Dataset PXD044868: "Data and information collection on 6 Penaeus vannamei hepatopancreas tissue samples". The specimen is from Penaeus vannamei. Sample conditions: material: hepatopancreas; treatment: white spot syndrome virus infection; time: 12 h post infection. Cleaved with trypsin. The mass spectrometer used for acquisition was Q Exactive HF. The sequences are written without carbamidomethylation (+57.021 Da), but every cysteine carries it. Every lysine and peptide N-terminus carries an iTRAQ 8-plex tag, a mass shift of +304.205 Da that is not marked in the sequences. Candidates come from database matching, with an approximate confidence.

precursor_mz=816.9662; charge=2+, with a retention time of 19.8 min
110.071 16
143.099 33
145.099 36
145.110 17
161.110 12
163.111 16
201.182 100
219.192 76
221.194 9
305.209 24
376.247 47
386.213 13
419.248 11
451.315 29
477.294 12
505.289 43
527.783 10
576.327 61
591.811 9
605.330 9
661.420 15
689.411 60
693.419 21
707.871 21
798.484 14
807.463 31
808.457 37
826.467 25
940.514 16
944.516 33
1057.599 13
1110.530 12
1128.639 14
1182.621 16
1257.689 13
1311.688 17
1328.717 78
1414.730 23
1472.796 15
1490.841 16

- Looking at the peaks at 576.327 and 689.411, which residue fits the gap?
  The difference is 113.084, which corresponds to leucine or isoleucine (L/I), residue mass 113.084.

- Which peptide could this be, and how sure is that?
  AEALHNNQK 99%

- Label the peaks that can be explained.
  110.071 [immonium H] | 305.209 [intact tag] | 376.247 [b1] | 451.315 [y1] | 477.294 [a2] | 505.289 [b2] | 527.783 [b7^2] | 576.327 [b3] | 591.811 [b8^2] | 661.420 [a4] | 689.411 [b4] | 693.419 [y3] | 807.463 [y4] | 808.457 [precursor-NH3^2] | 826.467 [b5] | 940.514 [b6] | 944.516 [y5] | 1057.599 [y6] | 1128.639 [y7] | 1182.621 [b8] | 1257.689 [y8]

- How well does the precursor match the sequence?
  Against the calculated m/z of 816.9675, the error is -1.6 ppm.

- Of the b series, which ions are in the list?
  b1, b2, b3, b4, b5, b6, b7 and b8.